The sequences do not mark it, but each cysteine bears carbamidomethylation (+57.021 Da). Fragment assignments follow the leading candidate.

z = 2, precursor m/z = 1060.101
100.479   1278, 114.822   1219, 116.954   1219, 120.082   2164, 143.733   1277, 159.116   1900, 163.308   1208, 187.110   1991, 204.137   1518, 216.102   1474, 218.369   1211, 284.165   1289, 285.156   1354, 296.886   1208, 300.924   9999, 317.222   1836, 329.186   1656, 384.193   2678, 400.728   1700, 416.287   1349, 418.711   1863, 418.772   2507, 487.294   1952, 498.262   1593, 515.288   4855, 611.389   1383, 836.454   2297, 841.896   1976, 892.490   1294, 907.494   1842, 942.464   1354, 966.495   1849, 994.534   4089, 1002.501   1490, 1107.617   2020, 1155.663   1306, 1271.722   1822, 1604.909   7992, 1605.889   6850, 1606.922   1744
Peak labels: y2 = 204.137, y3 = 317.222, y8 = 836.454, y9 = 907.494, y10 = 994.534, y11 = 1107.617, y16 = 1604.909, b2 = 187.110, b5 = 515.288, b4-18 = 384.193, b5-17 = 498.262, a2 = 159.116, a5 = 487.294, int TN = 216.102, int TNL = 329.186, immonium F = 120.082
ID: SVTNLPSSLLLSAGTDFVLGK
Assignment confidence: highly likely
Bonds covered: 8 of 20; From protein: Regulatory protein MsrR (CKN69_10095, A0A5F0MC31); Residues the ladder does not order: S1-V2, T3-L5, P6-L10, G14-V18, G20-K21

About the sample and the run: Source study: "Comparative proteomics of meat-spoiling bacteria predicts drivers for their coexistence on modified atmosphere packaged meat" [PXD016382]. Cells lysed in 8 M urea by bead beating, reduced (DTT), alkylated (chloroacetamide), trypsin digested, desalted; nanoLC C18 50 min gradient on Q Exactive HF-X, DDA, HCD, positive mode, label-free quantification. Experimental condition: material: bacterial cells; medium: meat simulation medium; time: exponential growth phase. The sample was digested using trypsin. MS instrument: Q Exactive HF-X | fragmentation: HCD.